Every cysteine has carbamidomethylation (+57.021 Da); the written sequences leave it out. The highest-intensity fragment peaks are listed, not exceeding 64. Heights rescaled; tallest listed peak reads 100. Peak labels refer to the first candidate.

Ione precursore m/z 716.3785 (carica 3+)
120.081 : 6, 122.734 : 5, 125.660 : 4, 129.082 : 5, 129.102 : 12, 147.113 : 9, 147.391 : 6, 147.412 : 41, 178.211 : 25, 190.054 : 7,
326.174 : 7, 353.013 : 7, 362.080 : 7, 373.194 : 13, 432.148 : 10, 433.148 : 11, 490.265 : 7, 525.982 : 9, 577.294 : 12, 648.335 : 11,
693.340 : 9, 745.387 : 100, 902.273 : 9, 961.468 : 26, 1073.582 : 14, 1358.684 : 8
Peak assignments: 490.265 = y4+, 577.294 = y5+, 648.335 = y6+, 745.387 = y7+, 373.194 = y7++, 961.468 = y9+, 1073.582 = b9+
Shortlist:
1) KYPLTVLEELTDPASEVSR - very likely
PTMs: none; Chemical formula: C95H155N23O33; Theoretical neutral mass: 2146.1158 Da; Precursor mass error: -1.0 ppm; Matched intensity: 48%; Bond coverage: 6 of 18; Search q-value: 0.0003; From protein: Lysophospholipid acyltransferase 1 (LOC113491977, A0A7E5V9Q7); Order taken from the database: K1-E9, T11-D12, E16-R19

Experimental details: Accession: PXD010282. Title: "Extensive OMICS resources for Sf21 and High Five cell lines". The study's record names Spodoptera frugiperda and Trichoplusia ni. The peptides come from proteins digested with trypsin. The peak lists were processed by MaxQuant, which moves fragments of known charge to their 1+ m/z.